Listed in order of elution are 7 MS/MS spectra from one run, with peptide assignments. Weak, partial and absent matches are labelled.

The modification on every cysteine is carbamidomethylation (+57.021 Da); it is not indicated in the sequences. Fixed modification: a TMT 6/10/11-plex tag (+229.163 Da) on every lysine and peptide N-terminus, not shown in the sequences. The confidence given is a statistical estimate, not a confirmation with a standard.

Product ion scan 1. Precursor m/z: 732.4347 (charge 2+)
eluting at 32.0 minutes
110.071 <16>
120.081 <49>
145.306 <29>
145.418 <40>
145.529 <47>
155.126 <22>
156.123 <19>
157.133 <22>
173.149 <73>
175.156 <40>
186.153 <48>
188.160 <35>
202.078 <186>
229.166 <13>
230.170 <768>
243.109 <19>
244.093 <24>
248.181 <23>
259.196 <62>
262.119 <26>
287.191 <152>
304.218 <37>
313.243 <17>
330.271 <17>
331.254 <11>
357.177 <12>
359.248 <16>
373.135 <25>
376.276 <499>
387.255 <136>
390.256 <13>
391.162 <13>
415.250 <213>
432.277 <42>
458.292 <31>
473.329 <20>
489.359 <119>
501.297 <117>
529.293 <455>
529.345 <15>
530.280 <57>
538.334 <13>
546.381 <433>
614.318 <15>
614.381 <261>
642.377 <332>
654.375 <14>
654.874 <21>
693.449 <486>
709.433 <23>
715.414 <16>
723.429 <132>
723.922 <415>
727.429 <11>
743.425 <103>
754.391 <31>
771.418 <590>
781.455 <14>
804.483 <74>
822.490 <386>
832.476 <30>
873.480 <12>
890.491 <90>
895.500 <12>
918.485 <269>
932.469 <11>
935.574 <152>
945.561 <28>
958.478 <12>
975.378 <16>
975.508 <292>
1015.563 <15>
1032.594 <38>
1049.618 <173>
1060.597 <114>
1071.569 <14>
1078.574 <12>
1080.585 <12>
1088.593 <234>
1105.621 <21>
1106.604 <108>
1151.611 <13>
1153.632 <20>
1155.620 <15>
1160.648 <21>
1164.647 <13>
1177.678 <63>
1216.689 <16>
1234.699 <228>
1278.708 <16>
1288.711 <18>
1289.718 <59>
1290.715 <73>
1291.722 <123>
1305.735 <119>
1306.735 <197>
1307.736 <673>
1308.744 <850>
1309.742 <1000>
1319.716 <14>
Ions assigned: 230.170 intact tag, 771.418 b5+, 376.276 y1+, 693.449 y4+, 529.293 b3+, 546.381 y3+, 723.922 parent-NH3++, 822.490 y5+, 642.377 b4+, 975.508 b7+, 918.485 b6+, 614.381 a4+, 1088.593 b8+, 415.250 b2+, 1049.618 y7+, 287.191 b1+, 935.574 y6+, 387.255 a2+, 723.429 parent-H2O++, 489.359 y2+, 501.297 a3+, 1060.597 a8+, 743.425 a5+, 890.491 a6+, 804.483 y5-H2O+, 1177.678 y8+, 259.196 a1+, 120.081 immonium F, 1032.594 y7-NH3+, 754.391 b5-NH3+, 1160.648 y8-NH3+, 243.109 QN internal, 359.248 y1-NH3+, 1071.569 b8-NH3+, 958.478 b7-NH3+, 357.177 NIE internal
Call: GQNIEFGLK 99%

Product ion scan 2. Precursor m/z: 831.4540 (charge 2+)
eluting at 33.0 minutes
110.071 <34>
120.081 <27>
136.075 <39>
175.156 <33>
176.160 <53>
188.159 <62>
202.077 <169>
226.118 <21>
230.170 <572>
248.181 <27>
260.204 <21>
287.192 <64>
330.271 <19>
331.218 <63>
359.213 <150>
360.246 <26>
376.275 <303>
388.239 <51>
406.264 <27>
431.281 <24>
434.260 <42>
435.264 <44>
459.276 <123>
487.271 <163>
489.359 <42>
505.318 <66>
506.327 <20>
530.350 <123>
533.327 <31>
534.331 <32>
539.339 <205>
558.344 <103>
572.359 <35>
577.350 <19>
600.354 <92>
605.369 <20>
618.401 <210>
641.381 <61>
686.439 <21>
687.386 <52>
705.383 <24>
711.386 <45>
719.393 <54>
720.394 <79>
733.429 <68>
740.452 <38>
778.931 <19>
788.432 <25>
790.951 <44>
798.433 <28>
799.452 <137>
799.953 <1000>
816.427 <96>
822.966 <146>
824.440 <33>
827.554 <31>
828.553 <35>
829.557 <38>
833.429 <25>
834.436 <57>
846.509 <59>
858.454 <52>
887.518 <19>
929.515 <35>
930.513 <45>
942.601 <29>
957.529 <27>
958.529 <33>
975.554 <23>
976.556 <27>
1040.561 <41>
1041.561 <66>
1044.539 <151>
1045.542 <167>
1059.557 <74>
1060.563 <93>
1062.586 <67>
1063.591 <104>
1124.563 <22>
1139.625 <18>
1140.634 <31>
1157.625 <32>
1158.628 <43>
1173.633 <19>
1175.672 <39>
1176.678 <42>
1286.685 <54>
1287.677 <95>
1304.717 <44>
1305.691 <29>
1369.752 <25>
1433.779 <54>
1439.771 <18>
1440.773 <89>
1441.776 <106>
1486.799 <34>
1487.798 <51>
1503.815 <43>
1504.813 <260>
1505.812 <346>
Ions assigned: 230.170 intact tag, 376.275 y1+, 539.339 y2+, 799.452 parent-CH4SO++, 530.350 a4+, 459.276 b3+, 558.344 b4+, 287.192 b1+, 641.381 b5-CH4SO+, 858.454 y5+, 388.239 b2+, 711.386 y4+, 1040.561 y7-CH4SO+, 136.075 immonium Y, 740.452 b6-CH4SO+, 958.529 y6+ M+1, 957.529 y6+, 120.081 immonium F, 360.246 a2+, 705.383 b5+, 431.281 a3+, 887.518 b7-CH4SO+, 1139.625 y8-CH4SO+
Call: GTAVM(ox)VFGDYK 90%

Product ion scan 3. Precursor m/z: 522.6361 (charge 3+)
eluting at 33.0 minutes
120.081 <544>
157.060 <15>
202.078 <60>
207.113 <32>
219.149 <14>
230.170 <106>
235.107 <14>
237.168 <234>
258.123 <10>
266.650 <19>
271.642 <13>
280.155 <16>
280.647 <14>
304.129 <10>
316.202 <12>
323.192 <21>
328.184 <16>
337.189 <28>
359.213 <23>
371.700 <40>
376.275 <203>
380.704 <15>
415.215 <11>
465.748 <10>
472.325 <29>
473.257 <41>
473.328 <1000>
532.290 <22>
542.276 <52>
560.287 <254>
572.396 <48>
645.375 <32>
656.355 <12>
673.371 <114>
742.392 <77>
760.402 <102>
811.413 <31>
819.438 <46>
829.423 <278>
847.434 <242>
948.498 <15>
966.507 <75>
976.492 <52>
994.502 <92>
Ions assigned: 473.328 y2+, 120.081 immonium F, 829.423 b6-H2O+, 560.287 b3+, 847.434 b6+, 237.168 y2++, 376.275 y1+, 673.371 b4+, 230.170 intact tag, 760.402 b5+, 994.502 b7+, 742.392 b5-H2O+, 966.507 a7+, 976.492 b7-H2O+, 542.276 b3-H2O+, 572.396 y3+, 819.438 a6+, 473.257 b2+, 645.375 a4+, 207.113 SF-CO internal, 359.213 b1+, 532.290 a3+, 235.107 SF internal
Call: ENSLSSFVPK 99%

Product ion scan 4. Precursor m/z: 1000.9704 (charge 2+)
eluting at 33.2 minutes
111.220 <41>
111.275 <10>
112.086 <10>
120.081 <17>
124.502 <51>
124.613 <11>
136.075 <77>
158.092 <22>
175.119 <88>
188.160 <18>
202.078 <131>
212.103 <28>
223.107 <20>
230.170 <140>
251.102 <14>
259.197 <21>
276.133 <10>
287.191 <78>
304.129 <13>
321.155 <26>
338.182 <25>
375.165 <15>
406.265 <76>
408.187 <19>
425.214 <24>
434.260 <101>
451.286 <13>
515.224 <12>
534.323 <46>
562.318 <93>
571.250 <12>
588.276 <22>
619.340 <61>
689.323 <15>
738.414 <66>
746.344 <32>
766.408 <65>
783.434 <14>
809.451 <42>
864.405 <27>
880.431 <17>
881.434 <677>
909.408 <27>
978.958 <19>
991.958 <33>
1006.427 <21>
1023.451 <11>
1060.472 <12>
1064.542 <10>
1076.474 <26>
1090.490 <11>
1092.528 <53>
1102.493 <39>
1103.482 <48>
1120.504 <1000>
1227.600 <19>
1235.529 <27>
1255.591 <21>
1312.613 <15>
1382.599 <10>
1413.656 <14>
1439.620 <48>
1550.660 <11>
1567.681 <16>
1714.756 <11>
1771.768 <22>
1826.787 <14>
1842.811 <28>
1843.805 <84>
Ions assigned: 1120.504 y9+, 881.434 b6+, 230.170 intact tag, 434.260 b2+, 562.318 b3+, 175.119 y1+, 287.191 b1+, 136.075 immonium Y, 406.265 a2+, 738.414 a5+, 766.408 b5+, 619.340 b4+, 1092.528 b8+, 1439.620 y12+, 1103.482 y9-NH3+, 534.323 a3+, 1102.493 y9-H2O+, 991.958 parent-H2O++, 746.344 y6+, 212.103 PN internal, 1235.529 y10+, 909.408 y7+, 864.405 b6-NH3+, 321.155 y2-NH3+, 338.182 y2+, 425.214 y3+, 158.092 y1-NH3+, 588.276 y4+, 259.197 a1+, 1255.591 b9+, 1006.427 y8-NH3+, 223.107 YS-CO internal, 408.187 y3-NH3+, 1227.600 a9+, 120.081 immonium F, 1567.681 y13+, 689.323 y5+, 1312.613 b10+, 375.165 PNY internal, 1413.656 b11+, 251.102 YS internal, 571.250 y4-NH3+, 1714.756 y14+, 1550.660 y13-NH3+, 1023.451 y8+, 1382.599 y11+, 112.086 immonium R-NH3, 276.133 FQ internal
Call: GFQGFDPNYGTYSYR 99%

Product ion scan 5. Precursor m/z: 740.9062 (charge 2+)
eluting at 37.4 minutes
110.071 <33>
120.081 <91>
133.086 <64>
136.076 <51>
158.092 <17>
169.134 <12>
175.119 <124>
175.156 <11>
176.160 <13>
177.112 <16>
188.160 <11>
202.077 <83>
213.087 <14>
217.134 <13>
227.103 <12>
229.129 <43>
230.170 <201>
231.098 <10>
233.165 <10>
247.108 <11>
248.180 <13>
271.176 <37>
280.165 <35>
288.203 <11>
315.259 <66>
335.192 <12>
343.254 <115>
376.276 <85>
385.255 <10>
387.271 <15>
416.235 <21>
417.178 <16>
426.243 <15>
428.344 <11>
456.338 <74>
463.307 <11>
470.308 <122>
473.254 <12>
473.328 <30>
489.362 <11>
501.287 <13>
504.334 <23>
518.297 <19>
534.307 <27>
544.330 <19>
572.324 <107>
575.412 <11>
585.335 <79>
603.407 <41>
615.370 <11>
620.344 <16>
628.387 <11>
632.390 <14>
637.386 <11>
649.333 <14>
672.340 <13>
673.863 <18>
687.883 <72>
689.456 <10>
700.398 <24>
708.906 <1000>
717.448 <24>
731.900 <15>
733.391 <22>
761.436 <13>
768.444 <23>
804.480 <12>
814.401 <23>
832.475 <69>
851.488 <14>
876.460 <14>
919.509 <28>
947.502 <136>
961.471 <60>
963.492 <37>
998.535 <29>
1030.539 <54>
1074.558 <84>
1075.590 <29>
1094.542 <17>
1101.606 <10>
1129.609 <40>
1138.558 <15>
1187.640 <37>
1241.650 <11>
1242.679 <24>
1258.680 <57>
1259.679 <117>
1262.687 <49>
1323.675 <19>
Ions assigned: 708.906 parent-CH4SO++, 230.170 intact tag, 947.502 b6+, 175.119 y1+, 470.308 y4-CH4SO+, 343.254 b1+, 120.081 immonium F, 1074.558 y9-CH4SO+, 585.335 y5-CH4SO+, 456.338 b2+, 832.475 b5+, 315.259 a1+, 961.471 y8-CH4SO+, 1030.539 b7-CH4SO+, 603.407 b3+, 1129.609 b8-CH4SO+, 271.176 y2-NH3+, 919.509 a6+, 534.307 y4+, 717.448 b4+, 814.401 y7-CH4SO+, 1094.542 b7+, 158.092 y1-NH3+, 1138.558 y9+, 731.900 parent-H2O++, 387.271 y3+, 649.333 y5+, 804.480 a5+, 575.412 a3+, 428.344 a2+, 288.203 y2+, 689.456 a4+
Call: LLFNDDM(ox)VLR 99%

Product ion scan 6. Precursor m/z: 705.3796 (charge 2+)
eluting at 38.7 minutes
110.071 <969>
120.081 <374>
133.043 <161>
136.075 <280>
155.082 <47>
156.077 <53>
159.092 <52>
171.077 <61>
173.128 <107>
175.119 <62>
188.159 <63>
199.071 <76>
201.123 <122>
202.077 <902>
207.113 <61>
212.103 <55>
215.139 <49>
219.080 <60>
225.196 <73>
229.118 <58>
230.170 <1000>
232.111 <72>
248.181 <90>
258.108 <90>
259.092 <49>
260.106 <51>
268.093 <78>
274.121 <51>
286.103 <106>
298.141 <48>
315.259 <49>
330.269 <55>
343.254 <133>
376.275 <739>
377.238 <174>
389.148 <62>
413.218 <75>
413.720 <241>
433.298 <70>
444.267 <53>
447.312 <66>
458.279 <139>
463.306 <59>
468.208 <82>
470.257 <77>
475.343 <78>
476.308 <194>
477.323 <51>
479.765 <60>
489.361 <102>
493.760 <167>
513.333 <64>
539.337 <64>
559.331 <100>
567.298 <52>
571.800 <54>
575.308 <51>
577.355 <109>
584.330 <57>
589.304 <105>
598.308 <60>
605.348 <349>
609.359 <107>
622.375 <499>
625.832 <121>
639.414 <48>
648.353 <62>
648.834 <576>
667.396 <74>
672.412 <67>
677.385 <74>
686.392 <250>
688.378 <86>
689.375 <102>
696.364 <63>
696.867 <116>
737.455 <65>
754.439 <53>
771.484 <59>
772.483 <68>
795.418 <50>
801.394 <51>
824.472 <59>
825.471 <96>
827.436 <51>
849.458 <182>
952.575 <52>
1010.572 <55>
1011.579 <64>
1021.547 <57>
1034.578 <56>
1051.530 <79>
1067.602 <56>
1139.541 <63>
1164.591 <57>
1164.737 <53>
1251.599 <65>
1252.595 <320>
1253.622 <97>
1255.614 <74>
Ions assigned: no ion series assigned
Call: unidentified

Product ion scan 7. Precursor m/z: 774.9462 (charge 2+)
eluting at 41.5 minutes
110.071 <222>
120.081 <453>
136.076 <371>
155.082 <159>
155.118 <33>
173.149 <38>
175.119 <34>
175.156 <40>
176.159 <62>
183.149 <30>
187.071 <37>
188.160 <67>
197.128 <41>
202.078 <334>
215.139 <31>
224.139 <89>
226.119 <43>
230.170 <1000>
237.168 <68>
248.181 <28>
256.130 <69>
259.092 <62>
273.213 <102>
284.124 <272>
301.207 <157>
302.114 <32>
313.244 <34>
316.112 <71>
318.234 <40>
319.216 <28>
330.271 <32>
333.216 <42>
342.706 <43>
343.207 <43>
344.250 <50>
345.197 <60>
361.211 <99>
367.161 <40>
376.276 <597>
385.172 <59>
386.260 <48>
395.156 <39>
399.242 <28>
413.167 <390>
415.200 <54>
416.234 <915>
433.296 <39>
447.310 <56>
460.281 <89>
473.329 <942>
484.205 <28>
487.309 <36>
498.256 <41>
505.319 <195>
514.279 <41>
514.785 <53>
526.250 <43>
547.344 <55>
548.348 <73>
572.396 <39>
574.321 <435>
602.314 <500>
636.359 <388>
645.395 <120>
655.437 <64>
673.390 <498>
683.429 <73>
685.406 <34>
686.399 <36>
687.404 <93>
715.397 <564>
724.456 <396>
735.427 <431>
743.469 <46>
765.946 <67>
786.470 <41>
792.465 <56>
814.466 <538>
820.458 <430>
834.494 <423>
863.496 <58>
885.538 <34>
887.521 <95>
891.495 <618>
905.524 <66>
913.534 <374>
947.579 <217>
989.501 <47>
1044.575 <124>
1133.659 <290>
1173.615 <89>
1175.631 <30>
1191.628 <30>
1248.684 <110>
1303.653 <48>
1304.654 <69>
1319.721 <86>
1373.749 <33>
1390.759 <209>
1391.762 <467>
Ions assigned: 230.170 intact tag, 416.234 b2+, 376.276 y1+, 715.397 b4+, 814.466 b5+, 602.314 b3+, 574.321 a3+, 735.427 y4+, 834.494 y5+, 636.359 y3+, 913.534 b6+, 1133.659 y7+, 947.579 y6+, 505.319 y2+, 301.207 b1+, 1044.575 b7+, 1248.684 y8+, 273.213 a1+, 687.404 a4+, 1173.615 b8+, 765.946 parent-H2O++, 415.200 DWI internal, 786.470 a5+, 487.309 y2-H2O+, 885.538 a6+, 399.242 WIV internal
Call: ADWIVVMEK 99%

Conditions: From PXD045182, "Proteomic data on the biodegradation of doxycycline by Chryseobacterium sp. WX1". Sample source (organism): Chryseobacterium sp. P567. The sample: strain: WX1; material: cells; time: 24 h; medium: doxycycline degradation medium. For digestion, trypsin was used. Spectra were acquired by HCD fragmentation; the instrument was Orbitrap Exploris 480.